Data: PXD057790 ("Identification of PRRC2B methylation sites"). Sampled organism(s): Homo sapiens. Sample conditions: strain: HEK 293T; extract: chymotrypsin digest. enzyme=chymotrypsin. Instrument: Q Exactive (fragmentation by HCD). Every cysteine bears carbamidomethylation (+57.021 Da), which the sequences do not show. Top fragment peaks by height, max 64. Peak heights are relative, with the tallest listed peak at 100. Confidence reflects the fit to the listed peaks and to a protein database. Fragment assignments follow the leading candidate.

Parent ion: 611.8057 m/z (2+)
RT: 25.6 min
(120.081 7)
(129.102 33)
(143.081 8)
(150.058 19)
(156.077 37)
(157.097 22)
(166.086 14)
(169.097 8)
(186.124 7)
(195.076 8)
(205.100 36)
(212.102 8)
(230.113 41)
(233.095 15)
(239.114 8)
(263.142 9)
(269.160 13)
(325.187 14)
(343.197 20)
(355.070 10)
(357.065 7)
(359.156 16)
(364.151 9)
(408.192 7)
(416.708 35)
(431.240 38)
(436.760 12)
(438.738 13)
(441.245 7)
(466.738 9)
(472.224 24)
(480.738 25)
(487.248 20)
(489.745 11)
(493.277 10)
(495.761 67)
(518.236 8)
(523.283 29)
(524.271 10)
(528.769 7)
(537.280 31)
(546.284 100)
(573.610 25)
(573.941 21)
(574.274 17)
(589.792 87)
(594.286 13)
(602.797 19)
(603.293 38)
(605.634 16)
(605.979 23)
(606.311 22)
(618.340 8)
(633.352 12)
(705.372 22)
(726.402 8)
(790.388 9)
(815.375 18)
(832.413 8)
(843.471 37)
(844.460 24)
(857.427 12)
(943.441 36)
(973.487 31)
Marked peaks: y1 +M = 150.058 | y2 +I = 263.142 | y5 +ARQ = 618.340 | y6 +S = 705.372 | y7^2+ +R = 431.240 | y8^2+ +E = 495.761 | b2 +TM = 233.095 | b4 +ER = 518.236 | b7 +SAR = 832.413 | b7^2+ = 416.708 | b8^2+ +Q = 480.738 | b9^2+ +I = 537.280 | y8-NH3 = 973.487 | y8-NH3^2+ = 487.248 | b7-NH3 = 815.375 | b7-NH3^2+ = 408.192 | b8-NH3 = 943.441 | b8-NH3^2+ = 472.224 | b9-NH3^2+ = 528.769 | a2 = 205.100 | parent-H2O^2+ = 602.797 | parent-NH3^2+ = 603.293
Candidate sequences:
#1 TMERSARQIM	confident
Modified residues: none | Calculated mass: 1221.5958 Da | Precursor mass error: +0.8 ppm | Explained intensity: 39% | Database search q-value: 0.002 | Observed mass: 1221.597 Da | Specificity: one end was not made by the enzyme